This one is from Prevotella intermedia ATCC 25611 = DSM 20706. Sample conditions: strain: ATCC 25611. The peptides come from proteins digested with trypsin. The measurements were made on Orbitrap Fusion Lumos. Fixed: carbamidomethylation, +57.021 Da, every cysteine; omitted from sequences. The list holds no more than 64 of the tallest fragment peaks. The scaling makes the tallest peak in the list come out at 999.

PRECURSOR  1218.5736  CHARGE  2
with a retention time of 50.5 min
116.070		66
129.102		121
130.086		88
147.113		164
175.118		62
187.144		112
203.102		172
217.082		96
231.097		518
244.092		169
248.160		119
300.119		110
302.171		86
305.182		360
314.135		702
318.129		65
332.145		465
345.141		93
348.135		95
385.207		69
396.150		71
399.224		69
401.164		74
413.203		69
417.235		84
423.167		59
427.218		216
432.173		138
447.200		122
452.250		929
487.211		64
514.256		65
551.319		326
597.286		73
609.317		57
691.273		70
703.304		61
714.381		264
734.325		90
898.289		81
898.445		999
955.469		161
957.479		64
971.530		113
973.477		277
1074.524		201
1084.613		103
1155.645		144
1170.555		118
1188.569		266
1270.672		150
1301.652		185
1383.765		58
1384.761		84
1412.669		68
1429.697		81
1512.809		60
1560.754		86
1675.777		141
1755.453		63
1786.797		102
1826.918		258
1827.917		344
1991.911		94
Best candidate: SE(+14.02)TISTQDMQLNTGW(+15.99)YVFGTK
Confidence: probable
Alternatives: none
Chemical formula: C107H162N26O37S
Theoretical neutral mass: 2435.1315 Da
Matched intensity: 70%
Bonds covered: 16 of 20
Neutral mass: 2435.133 Da
Residues whose order the peaks leave open: S1-E2, S5-Q7, G14-W15
Ions assigned: y7-H2O = 898.445, y4 = 452.250, b3-H2O = 314.135, b2 = 231.097, b3 = 332.145, y3 = 305.182, y5 = 551.319, y8 = 973.477, y10 = 1188.569, y6 = 714.381, b4-H2O = 427.218, y9 = 1074.524, y11 = 1301.652, a2 = 203.102, int QD = 244.092, y1 = 147.113, y8-H2O = 955.469, y14 = 1675.777, int STQD = 432.173, y1-H2O = 129.102, y2 = 248.160, y10-H2O = 1170.555, y15-NH3 = 1786.797, y17 = 1991.911, int TQD = 345.141, y1-NH3 = 130.086, y13 = 1560.754, int TIS = 302.171, y12 = 1429.697, int GW(+15.99)Y = 423.167